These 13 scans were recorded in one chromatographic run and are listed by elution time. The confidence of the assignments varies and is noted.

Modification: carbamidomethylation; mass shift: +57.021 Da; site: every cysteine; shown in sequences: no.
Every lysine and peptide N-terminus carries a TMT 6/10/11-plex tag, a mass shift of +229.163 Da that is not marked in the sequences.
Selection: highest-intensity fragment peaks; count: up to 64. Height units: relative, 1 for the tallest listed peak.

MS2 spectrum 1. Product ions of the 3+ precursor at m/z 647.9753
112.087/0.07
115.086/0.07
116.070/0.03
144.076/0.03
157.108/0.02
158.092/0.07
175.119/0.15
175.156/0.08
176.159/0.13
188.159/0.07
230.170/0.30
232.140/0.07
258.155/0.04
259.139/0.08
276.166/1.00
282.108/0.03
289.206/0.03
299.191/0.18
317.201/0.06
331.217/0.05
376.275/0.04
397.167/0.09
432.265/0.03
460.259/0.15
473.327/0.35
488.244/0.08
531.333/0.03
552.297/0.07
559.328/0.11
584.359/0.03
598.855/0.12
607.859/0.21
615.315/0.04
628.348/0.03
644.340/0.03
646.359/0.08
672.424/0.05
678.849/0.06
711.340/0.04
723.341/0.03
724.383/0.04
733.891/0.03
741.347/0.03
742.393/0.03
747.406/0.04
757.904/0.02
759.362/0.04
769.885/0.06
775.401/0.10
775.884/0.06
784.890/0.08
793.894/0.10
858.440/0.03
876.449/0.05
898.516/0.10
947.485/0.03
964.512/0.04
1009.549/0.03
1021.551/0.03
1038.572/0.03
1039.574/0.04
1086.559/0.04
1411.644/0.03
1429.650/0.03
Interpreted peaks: 112.087 -> imm(R-NH3) | 157.108 -> y1-H2O | 158.092 -> y1-NH3 | 175.119 -> y1 | 230.170 -> tag ion | 258.155 -> y2-H2O | 259.139 -> y2-NH3 | 276.166 -> y2 | 331.217 -> b1 | 432.265 -> a2 | 460.259 -> b2 | 488.244 -> y4 | 531.333 -> a3 | 552.297 -> b8++ | 559.328 -> b3 | 615.315 -> precursor-H3PO4+++ | 628.348 -> b4-H2O | 644.340 -> b10++ | 646.359 -> b4 | 678.849 -> b11-H3PO4++ | 741.347 -> y7-H3PO4 | 747.406 -> a5 | 775.401 -> b5 | 784.890 -> b13-H3PO4++ | 858.440 -> b6-H2O | 876.449 -> b6 | 947.485 -> b7 | 1086.559 -> b8-NH3
First choice: TEVSETARPSS[+79.9663]PDTR (fairly high)
Chemical formula: C73[13C]4H130N22[15N]O33P
Organism: Homo sapiens

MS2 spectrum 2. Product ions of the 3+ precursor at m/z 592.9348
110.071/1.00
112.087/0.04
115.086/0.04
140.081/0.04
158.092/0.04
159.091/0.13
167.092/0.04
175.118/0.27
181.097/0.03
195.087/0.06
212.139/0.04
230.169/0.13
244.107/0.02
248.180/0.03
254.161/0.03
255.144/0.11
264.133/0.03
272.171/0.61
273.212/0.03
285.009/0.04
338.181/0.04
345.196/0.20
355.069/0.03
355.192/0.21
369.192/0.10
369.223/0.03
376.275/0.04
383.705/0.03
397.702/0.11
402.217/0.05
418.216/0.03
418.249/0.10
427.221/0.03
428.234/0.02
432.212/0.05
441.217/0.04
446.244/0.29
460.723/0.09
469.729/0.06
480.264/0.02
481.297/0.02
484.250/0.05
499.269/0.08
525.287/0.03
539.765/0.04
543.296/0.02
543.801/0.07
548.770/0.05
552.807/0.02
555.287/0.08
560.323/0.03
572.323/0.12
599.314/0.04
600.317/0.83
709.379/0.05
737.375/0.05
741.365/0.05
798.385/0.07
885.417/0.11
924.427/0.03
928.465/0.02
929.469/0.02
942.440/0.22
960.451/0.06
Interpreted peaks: 110.071 -> imm(H) | 112.087 -> imm(R-NH3) | 158.092 -> y1-NH3 | 159.091 -> imm(W) | 167.092 -> GH-CO internal | 175.118 -> y1 | 195.087 -> GH internal | 230.169 -> tag ion | 244.107 -> GW internal | 254.161 -> y2-H2O | 255.144 -> y2-NH3 | 272.171 -> y2 | 345.196 -> b1 | 369.192 -> b5++ | 397.702 -> b6++ | 418.249 -> a2 | 428.234 -> b2-H2O | 432.212 -> b7-H2O++ | 441.217 -> b7++ | 446.244 -> b2 | 460.723 -> b8-H2O++ | 469.729 -> b8++ | 484.250 -> y4-H3PO4 | 525.287 -> b3-H2O | 543.296 -> b3 | 555.287 -> y5-H3PO4 | 572.323 -> a4 | 600.317 -> b4 | 709.379 -> a5 | 737.375 -> b5 | 741.365 -> y6-H3PO4 | 798.385 -> y7-H3PO4 | 885.417 -> y8-H3PO4 | 942.440 -> y9-H3PO4
First choice: DTPGHGSGWAET[+79.9663]PR (high)
Chemical formula: C70[13C]4H111N21[15N]O27P
Organism: Homo sapiens

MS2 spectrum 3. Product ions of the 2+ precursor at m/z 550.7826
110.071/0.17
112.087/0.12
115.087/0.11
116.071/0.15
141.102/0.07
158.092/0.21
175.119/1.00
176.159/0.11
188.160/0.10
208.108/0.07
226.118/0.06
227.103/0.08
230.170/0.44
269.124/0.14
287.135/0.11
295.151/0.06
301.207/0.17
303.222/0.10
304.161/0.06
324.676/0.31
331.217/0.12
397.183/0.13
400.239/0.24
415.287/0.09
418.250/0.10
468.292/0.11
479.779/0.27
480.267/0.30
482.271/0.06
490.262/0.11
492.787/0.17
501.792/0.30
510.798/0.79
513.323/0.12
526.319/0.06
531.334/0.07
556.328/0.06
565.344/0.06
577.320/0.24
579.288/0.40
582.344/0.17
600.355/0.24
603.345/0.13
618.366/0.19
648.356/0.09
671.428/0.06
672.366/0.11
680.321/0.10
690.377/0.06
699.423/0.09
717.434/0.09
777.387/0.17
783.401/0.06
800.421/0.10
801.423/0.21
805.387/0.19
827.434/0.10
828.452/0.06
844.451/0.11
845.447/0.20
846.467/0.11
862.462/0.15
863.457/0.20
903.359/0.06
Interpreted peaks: 112.087 -> imm(R-NH3) | 158.092 -> y1-NH3 | 175.119 -> y1 | 230.170 -> tag ion | 287.135 -> y2-NH3 | 303.222 -> a1 | 304.161 -> y2 | 331.217 -> b1 | 400.239 -> b2-H3PO4 | 490.262 -> y4 | 501.792 -> precursor-H3PO4++ | 513.323 -> b3-H3PO4 | 600.355 -> b4-H3PO4 | 603.345 -> y5 | 672.366 -> y6-H3PO4 | 680.321 -> b4-H2O | 699.423 -> b5-H3PO4
First choice: TS[+79.9663]ISVER (fairly high); T[+79.9663]SISVER (very low)
Chemical formula: C40[13C]4H79N11[15N]O18P
Organism: Homo sapiens

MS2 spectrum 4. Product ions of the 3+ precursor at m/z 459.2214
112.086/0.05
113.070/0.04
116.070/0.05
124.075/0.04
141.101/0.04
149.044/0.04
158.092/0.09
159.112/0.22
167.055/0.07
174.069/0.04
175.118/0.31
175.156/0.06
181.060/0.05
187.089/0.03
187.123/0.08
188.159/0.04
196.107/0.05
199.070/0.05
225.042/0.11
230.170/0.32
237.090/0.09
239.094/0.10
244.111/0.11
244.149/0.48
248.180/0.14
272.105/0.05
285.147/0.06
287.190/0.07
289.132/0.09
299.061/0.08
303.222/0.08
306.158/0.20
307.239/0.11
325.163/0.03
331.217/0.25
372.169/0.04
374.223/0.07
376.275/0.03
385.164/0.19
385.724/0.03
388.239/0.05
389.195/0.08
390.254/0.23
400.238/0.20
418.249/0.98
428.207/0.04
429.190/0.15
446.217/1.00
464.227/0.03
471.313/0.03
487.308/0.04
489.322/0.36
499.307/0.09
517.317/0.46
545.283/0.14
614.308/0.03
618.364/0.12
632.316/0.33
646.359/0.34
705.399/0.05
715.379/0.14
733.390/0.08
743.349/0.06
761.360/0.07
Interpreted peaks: 112.086 -> imm(R-NH3) | 158.092 -> y1-NH3 | 175.118 -> y1 | 230.170 -> tag ion | 289.132 -> y2-NH3 | 303.222 -> a1 | 306.158 -> y2 | 331.217 -> b1 | 389.195 -> y3-H3PO4 | 390.254 -> a2 | 400.238 -> b2-H2O | 418.249 -> b2 | 446.217 -> y4-H3PO4 | 489.322 -> a3 | 499.307 -> b3-H2O | 517.317 -> b3 | 545.283 -> y5-H3PO4 | 618.364 -> a4 | 632.316 -> y6-H3PO4 | 646.359 -> b4 | 705.399 -> a5 | 715.379 -> b5-H2O | 733.390 -> b5 | 761.360 -> y7-H3PO4
First choice: TSVESVGT[+79.9663]MR (high)
Chemical formula: C50[13C]4H96N14[15N]O22PS
Organism: Homo sapiens

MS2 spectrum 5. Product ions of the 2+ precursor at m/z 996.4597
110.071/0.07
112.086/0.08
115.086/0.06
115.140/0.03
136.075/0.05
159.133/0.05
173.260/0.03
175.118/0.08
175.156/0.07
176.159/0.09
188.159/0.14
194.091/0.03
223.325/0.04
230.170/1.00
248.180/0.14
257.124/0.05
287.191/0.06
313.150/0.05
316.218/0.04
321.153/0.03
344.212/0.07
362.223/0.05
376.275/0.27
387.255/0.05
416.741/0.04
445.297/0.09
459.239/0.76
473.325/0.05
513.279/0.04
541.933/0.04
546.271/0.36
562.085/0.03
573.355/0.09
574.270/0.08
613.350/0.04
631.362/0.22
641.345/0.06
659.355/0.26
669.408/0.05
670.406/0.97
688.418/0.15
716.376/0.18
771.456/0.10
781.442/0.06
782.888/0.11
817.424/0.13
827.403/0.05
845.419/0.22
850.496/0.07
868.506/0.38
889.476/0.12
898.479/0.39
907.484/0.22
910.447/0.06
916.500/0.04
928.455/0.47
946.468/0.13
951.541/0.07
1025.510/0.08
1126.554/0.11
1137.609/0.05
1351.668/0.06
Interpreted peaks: 230.170 -> tag ion | 287.191 -> b1 | 316.218 -> a2 | 344.212 -> b2 | 376.275 -> y1 | 445.297 -> y2-H3PO4 | 459.239 -> b3 | 546.271 -> b4 | 573.355 -> y4-H3PO4 | 631.362 -> a5 | 641.345 -> b5-H2O | 659.355 -> b5 | 670.406 -> y5-H3PO4 | 716.376 -> b6 | 771.456 -> y6-H3PO4 | 817.424 -> a7 | 827.403 -> b7-H2O | 845.419 -> b7 | 868.506 -> y7-H3PO4 | 928.455 -> b8-H3PO4 | 1025.510 -> b9-H3PO4 | 1126.554 -> b10-H3PO4 | 1351.668 -> b13-H3PO4
First choice: GGDSIGET[+79.9663]PTPGAS[+79.9663]K (high)
Chemical formula: C72[13C]8H134N18[15N]2O34P2
Organism: Homo sapiens

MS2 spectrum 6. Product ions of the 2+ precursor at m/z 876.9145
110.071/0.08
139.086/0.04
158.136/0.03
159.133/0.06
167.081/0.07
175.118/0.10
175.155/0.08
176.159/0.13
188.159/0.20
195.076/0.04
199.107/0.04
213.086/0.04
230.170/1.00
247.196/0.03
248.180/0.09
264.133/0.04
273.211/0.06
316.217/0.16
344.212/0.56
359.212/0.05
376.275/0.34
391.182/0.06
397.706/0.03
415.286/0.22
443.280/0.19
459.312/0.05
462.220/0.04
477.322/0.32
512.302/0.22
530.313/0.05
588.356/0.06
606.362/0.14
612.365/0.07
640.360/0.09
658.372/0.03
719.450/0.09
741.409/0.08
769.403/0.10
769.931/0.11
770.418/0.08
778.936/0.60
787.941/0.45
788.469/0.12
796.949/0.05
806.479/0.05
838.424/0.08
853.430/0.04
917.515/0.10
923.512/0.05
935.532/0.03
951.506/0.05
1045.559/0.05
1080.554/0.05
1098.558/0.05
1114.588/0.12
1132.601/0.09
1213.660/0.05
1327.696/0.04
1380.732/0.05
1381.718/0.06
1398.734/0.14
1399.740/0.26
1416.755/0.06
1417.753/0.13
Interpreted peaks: 230.170 -> tag ion | 316.217 -> a1 | 344.212 -> b1 | 376.275 -> y1 | 415.286 -> a2 | 443.280 -> b2 | 459.312 -> y2-H2O | 477.322 -> y2 | 512.302 -> b3-H3PO4 | 588.356 -> y3-H2O | 606.362 -> y3 | 640.360 -> b4-H3PO4 | 719.450 -> y4 | 769.403 -> b5-H3PO4 | 788.469 -> y5-H3PO4 | 917.515 -> y6-H3PO4
First choice: NVS[+79.9663]QES[+79.9663]LETK (high)
Chemical formula: C62[13C]8H121N15[15N]2O30P2
Organism: Homo sapiens

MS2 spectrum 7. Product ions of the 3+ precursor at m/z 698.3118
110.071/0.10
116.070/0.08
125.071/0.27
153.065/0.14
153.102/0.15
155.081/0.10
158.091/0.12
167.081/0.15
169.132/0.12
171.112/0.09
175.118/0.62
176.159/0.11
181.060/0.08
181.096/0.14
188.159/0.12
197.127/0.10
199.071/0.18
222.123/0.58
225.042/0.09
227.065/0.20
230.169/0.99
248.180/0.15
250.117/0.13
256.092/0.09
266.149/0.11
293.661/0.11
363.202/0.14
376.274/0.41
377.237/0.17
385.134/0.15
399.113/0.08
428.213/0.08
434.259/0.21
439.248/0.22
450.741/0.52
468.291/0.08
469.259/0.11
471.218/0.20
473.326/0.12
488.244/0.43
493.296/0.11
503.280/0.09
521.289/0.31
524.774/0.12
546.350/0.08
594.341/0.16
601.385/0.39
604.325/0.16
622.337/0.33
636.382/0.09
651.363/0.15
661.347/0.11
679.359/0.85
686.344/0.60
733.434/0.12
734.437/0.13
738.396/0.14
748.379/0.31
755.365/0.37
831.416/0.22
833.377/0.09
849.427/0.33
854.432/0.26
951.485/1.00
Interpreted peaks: 158.091 -> y1-NH3 | 169.132 -> PV-CO internal | 175.118 -> y1 | 197.127 -> PV internal | 230.169 -> tag ion | 377.237 -> b1 | 434.259 -> b2 | 471.218 -> y4-NH3 | 488.244 -> y4 | 493.296 -> a3 | 503.280 -> b3-H2O | 521.289 -> b3 | 524.774 -> y10-H3PO4++ | 594.341 -> a4 | 604.325 -> b4-H2O | 622.337 -> b4 | 651.363 -> a5 | 661.347 -> b5-H2O | 679.359 -> b5 | 686.344 -> y6 | 748.379 -> b6-H2O | 755.365 -> y7-H3PO4 | 849.427 -> b7-H3PO4 | 854.432 -> y8-H3PO4 | 951.485 -> y9-H3PO4
First choice: FGSTGST[+79.9663]PPVS[+79.9663]PTPSER (medium); FGSTGS[+79.9663]TPPVS[+79.9663]PTPSER (very low)
Organism: Homo sapiens

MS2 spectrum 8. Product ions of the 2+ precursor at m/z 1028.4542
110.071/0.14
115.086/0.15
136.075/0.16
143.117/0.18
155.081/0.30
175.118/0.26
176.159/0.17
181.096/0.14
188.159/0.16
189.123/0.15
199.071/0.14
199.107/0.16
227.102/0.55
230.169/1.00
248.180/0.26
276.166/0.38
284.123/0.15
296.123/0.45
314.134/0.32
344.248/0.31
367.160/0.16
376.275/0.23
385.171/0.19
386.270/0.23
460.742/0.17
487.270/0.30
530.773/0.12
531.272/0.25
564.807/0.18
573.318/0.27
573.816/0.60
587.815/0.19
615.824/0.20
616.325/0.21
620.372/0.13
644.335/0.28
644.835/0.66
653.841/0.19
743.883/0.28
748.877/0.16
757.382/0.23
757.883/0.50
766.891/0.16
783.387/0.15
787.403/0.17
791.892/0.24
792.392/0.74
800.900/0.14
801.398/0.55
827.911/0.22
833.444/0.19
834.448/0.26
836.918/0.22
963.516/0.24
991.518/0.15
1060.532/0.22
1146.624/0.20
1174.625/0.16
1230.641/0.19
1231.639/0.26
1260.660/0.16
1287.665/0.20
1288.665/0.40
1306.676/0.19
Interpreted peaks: 136.075 -> imm(Y) | 189.123 -> y2 | 230.169 -> tag ion | 386.270 -> b1 | 620.372 -> b3 | 833.444 -> b6-H3PO4 | 991.518 -> b8-H3PO4
First choice: RYASGS[+79.9663]SASLGGPES[+79.9663]AVA (very low); RYAS[+79.9663]GSSASLGGPES[+79.9663]AVA (very low); RYASGSS[+79.9663]ASLGGPES[+79.9663]AVA (very low); RYASGS[+79.9663]SAS[+79.9663]LGGPESAVA (very low)

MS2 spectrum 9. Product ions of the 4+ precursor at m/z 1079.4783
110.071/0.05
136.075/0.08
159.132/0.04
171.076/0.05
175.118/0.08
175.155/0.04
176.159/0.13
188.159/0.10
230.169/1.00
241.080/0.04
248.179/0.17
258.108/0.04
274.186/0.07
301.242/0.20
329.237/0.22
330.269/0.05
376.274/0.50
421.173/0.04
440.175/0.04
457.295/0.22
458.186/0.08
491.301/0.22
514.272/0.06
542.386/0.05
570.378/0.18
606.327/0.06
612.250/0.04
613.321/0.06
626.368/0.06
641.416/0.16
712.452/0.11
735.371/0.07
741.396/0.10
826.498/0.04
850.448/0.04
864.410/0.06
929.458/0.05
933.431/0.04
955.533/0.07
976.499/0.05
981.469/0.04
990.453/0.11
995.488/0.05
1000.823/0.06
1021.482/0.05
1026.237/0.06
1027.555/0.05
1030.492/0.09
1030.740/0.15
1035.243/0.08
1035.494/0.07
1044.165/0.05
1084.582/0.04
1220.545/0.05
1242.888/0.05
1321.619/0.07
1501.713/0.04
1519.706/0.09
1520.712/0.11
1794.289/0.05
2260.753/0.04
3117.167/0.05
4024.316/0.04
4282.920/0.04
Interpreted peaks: 230.169 -> tag ion | 301.242 -> a1 | 329.237 -> b1 | 376.274 -> y1 | 457.295 -> b2 | 491.301 -> y2 | 542.386 -> a3 | 570.378 -> b3 | 606.327 -> y3 | 641.416 -> b4 | 712.452 -> b5 | 735.371 -> y4 | 826.498 -> b6 | 864.410 -> y5 | 933.431 -> y6-H3PO4 | 955.533 -> b7 | 990.453 -> y7-H3PO4 | 1084.582 -> b8 | 1220.545 -> y9-H3PO4
First choice: VQIAANEET[+79.9663]QEREEQMKEGEETEGS[+79.9663]EEDDK (fairly high); VQIAANEETQEREEQMKEGEET[+79.9663]EGS[+79.9663]EEDDK (very low)
Chemical formula: C161[13C]12H281N42[15N]3O76P2S
Organism: Homo sapiens

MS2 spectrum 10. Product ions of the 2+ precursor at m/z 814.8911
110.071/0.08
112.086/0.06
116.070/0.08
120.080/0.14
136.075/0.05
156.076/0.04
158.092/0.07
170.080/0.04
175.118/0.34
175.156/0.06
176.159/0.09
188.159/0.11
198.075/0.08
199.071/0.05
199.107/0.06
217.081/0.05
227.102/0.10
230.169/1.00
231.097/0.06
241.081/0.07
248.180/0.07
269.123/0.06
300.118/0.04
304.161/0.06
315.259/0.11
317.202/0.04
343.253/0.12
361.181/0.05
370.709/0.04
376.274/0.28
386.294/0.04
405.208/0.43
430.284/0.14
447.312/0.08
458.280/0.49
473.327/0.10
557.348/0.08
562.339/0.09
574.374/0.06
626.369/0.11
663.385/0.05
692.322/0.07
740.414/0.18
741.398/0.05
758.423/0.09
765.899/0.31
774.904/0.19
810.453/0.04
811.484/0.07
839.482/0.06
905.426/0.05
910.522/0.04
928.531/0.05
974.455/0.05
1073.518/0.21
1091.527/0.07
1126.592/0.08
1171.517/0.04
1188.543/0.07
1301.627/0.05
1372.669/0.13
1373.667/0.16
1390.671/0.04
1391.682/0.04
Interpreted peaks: 112.086 -> imm(R-NH3) | 158.092 -> y1-NH3 | 175.118 -> y1 | 199.071 -> TD-H2O internal | 217.081 -> TD internal | 230.169 -> tag ion | 231.097 -> TE internal | 304.161 -> y2 | 315.259 -> a1 | 343.253 -> b1 | 405.208 -> y3 | 430.284 -> a2 | 458.280 -> b2 | 557.348 -> b3 | 626.369 -> b4-H3PO4 | 692.322 -> y6 | 740.414 -> b5-H3PO4 | 765.899 -> precursor-H3PO4++ | 839.482 -> b6-H3PO4 | 905.426 -> y8 | 910.522 -> b7-H3PO4 | 974.455 -> y9-H3PO4 | 1073.518 -> y10-H3PO4 | 1091.527 -> b8-H2O | 1126.592 -> b9-H3PO4 | 1188.543 -> y11-H3PO4
First choice: LDVS[+79.9663]NVATDTER (high)
Chemical formula: C61[13C]4H111N17[15N]O28P
Organism: Homo sapiens

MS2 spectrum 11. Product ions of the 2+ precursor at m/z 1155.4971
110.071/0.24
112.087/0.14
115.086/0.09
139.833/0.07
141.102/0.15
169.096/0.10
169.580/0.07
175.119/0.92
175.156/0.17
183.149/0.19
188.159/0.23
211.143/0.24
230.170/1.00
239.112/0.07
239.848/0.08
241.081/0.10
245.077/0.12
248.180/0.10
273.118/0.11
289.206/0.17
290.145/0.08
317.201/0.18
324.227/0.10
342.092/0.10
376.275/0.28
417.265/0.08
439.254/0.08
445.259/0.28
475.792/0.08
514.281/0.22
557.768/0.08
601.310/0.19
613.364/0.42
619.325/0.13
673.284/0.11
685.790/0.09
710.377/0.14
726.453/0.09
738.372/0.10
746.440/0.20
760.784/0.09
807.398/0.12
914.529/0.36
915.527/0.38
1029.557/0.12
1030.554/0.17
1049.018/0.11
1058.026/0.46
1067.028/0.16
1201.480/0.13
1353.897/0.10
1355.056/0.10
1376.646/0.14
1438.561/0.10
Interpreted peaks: 110.071 -> imm(H) | 112.087 -> imm(R-NH3) | 175.119 -> y1 | 230.170 -> tag ion | 273.118 -> y2-NH3 | 289.206 -> a1 | 290.145 -> y2 | 317.201 -> b1 | 324.227 -> LPL internal | 417.265 -> a2 | 439.254 -> PLID internal | 445.259 -> b2 | 514.281 -> b3-H3PO4 | 601.310 -> b4-H3PO4 | 613.364 -> y5 | 726.453 -> y6 | 738.372 -> b5-H3PO4 | 914.529 -> y8 | 915.527 -> y8 13C | 1029.557 -> y9
First choice: SQS[+79.9663]SHS[+79.9663]YDDSTLPLIDR (low); SQSSHS[+79.9663]Y[+79.9663]DDSTLPLIDR (very low); SQS[+79.9663]SHSY[+79.9663]DDSTLPLIDR (very low); SQSS[+79.9663]HS[+79.9663]YDDSTLPLIDR (very low)
Organism: Homo sapiens

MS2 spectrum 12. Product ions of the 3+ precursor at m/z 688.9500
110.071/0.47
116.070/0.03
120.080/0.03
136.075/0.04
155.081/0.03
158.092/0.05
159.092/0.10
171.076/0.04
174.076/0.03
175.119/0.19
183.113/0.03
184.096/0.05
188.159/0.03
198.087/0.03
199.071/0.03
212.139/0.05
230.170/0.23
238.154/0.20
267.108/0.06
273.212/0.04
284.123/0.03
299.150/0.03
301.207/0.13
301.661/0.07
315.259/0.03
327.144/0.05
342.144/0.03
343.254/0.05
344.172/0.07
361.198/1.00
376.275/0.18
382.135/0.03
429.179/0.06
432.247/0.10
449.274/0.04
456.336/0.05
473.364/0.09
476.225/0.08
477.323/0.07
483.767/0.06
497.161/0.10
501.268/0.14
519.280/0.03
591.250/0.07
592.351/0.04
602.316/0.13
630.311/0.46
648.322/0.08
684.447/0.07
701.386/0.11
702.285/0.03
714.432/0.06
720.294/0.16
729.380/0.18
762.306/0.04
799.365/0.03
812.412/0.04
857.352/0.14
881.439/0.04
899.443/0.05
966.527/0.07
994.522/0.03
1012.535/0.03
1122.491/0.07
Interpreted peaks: 110.071 -> imm(H) | 158.092 -> y1-NH3 | 159.092 -> imm(W) | 175.119 -> y1 | 230.170 -> tag ion | 267.108 -> HE internal | 273.212 -> a1 | 301.207 -> b1 | 344.172 -> y2-NH3 | 361.198 -> y2 | 382.135 -> TS[+79.9663]L internal | 429.179 -> y6++ | 432.247 -> b2 | 476.225 -> y3 | 497.161 -> S[+79.9663]EVT internal | 501.268 -> b3-H3PO4 | 591.250 -> y4 | 630.311 -> b4-H3PO4 | 702.285 -> y5-H2O | 720.294 -> y5 | 729.380 -> b5-H3PO4 | 857.352 -> y6
First choice: AMS[+79.9663]EVTS[+79.9663]LHEDDWR (low); AMSEVT[+79.9663]S[+79.9663]LHEDDWR (very low); AMS[+79.9663]EVT[+79.9663]SLHEDDWR (very low)
Organism: Homo sapiens

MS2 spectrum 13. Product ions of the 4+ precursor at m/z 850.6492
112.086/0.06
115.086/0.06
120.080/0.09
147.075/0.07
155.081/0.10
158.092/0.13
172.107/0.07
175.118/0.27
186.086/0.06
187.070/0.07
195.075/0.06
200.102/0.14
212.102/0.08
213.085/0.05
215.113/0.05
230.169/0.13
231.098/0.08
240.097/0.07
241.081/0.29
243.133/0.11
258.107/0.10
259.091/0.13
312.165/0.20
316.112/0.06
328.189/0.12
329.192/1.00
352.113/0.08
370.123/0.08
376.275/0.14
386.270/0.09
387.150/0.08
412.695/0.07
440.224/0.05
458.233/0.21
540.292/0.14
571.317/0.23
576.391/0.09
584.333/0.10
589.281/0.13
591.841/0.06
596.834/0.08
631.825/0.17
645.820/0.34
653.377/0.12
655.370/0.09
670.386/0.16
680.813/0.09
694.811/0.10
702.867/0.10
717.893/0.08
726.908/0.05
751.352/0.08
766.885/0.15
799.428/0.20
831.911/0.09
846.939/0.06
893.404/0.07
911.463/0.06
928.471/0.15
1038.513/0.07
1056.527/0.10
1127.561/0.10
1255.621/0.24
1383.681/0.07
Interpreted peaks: 112.086 -> imm(R-NH3) | 155.081 -> PG internal | 158.092 -> y1-NH3 | 172.107 -> AQ-CO internal | 175.118 -> y1 | 186.086 -> GAG internal | 187.070 -> EG internal | 200.102 -> AQ internal | 215.113 -> y2-NH3 | 230.169 -> tag ion | 231.098 -> EE-CO internal | 240.097 -> QE-H2O internal | 241.081 -> EE-H2O internal | 243.133 -> LE internal | 258.107 -> QE internal | 259.091 -> EE internal | 312.165 -> y3-NH3 | 316.112 -> EEG internal | 328.189 -> b4-H3PO4++ | 329.192 -> y3 | 386.270 -> b1 | 387.150 -> QEE internal | 412.695 -> b5++ | 440.224 -> y4-H2O | 458.233 -> y4 | 571.317 -> y5 | 584.333 -> b3-H3PO4 | 589.281 -> b10-H3PO4++ | 645.820 -> b11-H3PO4++ | 655.370 -> b4-H3PO4 | 670.386 -> y6 | 694.811 -> b11++ | 751.352 -> b12++ | 766.885 -> b13-H3PO4++ | 799.428 -> y7 | 893.404 -> b6-H3PO4 | 928.471 -> y8 | 1038.513 -> y9-H2O | 1056.527 -> y9 | 1127.561 -> y10 | 1255.621 -> y12 | 1383.681 -> y14
First choice: RES[+79.9663]AAS[+79.9663]GLGGLLEEEGAGAGAAQEEVLEPGR (high)
Chemical formula: C132[13C]4H226N39[15N]O57P2
Organism: Homo sapiens

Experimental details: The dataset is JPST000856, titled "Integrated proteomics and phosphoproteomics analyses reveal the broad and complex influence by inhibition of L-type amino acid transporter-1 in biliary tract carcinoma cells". organism=Homo sapiens. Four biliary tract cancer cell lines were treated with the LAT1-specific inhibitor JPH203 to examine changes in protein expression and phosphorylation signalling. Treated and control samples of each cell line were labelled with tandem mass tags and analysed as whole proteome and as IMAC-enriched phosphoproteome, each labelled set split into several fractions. Conditions of this sample: strain: KKU-213; material: biliary tract cancer cells; extract: IMAC phosphopeptide enrichment. Cleavage enzyme: trypsin. Mass spectrometer used: Q Exactive.